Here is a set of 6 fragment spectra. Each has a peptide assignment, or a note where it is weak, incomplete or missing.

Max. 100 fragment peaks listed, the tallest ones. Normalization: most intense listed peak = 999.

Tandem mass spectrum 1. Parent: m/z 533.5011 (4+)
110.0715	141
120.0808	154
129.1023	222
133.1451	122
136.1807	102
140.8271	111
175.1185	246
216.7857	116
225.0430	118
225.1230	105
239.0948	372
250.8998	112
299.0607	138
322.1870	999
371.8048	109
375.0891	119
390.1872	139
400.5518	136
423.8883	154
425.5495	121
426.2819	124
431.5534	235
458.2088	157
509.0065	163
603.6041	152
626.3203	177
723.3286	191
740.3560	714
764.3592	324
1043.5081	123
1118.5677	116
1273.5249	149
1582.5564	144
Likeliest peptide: none found

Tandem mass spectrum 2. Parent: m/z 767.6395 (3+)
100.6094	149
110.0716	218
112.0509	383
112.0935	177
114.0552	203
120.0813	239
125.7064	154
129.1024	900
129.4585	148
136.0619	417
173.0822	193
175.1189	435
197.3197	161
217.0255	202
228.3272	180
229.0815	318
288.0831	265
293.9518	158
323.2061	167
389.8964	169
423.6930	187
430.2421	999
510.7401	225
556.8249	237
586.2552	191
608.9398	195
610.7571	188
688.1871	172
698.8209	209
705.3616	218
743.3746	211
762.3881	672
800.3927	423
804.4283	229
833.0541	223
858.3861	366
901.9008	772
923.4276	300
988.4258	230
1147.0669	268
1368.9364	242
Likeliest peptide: not identified

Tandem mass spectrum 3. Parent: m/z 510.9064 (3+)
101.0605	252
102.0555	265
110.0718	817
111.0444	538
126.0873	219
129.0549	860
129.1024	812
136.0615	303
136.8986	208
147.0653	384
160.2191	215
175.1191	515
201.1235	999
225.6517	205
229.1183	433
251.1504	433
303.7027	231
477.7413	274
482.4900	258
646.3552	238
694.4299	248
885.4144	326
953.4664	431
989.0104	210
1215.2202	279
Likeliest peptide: no reliable match

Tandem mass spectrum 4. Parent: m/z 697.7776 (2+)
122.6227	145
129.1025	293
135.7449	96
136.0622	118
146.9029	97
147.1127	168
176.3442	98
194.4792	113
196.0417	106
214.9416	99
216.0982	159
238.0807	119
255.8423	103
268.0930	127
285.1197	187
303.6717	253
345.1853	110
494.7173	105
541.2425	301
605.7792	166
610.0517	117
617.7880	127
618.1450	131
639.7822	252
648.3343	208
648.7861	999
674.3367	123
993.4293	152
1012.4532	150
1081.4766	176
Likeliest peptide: no peptide assigned

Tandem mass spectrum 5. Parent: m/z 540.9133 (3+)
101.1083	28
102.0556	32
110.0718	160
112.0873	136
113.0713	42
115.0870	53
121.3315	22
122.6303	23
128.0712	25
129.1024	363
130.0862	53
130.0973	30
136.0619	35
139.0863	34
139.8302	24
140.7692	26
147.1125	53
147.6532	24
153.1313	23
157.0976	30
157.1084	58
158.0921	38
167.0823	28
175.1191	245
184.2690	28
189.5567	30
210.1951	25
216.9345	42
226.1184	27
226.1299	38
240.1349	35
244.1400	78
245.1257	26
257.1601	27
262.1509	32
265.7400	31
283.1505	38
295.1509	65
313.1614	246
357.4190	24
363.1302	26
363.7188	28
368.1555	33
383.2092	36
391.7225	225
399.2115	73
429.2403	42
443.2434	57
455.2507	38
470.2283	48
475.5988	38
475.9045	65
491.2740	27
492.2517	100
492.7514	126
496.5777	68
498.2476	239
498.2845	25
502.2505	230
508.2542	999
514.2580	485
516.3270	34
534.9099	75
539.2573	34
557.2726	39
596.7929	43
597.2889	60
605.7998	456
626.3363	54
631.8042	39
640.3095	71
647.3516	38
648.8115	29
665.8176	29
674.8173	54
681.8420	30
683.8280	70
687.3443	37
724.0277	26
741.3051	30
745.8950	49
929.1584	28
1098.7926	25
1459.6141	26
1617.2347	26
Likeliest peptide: RSS(ph)PESDRQVHSR - 98%
Modifications: phosphorylation on S3 | Monoisotopic mass: 1619.7165 Da
Fragment assignments:
102.0556 → E immonium
110.0718 → H immonium
112.0873 → R-NH3 immonium
157.1084 → y1-H2O
158.0921 → y1-NH3
175.1191 → y1
226.1299 → b2-H2O
244.1400 → b2
245.1257 → y2-NH3
262.1509 → y2
313.1614 → b3-H3PO4
383.2092 → y6-NH3^2+
391.7225 → y6^2+
399.2115 → y3
492.7514 → y8^2+
508.2542 → precursor-H3PO4^3+
534.9099 → precursor-H2O^3+
539.2573 → b5-H3PO4
557.2726 → y9^2+
596.7929 → y10-H2O^2+
597.2889 → y10-NH3^2+
605.7998 → y10^2+
626.3363 → y5
640.3095 → y11-H3PO4^2+
674.8173 → b12-H3PO4^2+
683.8280 → y12-H3PO4^2+

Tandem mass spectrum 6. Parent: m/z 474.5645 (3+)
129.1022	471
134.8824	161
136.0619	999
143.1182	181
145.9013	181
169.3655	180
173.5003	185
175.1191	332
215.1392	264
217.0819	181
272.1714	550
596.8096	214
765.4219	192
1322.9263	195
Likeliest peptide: none found

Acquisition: The sample under study is from Homo sapiens. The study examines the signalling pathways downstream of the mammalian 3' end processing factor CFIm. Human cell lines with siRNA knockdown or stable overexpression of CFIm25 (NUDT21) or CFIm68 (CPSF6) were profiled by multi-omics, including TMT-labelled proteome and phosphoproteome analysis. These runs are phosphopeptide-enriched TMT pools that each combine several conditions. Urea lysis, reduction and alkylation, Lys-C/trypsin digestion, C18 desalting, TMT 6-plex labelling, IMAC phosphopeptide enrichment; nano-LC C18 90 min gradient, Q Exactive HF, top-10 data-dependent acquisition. Note that the instrument was Q Exactive HF.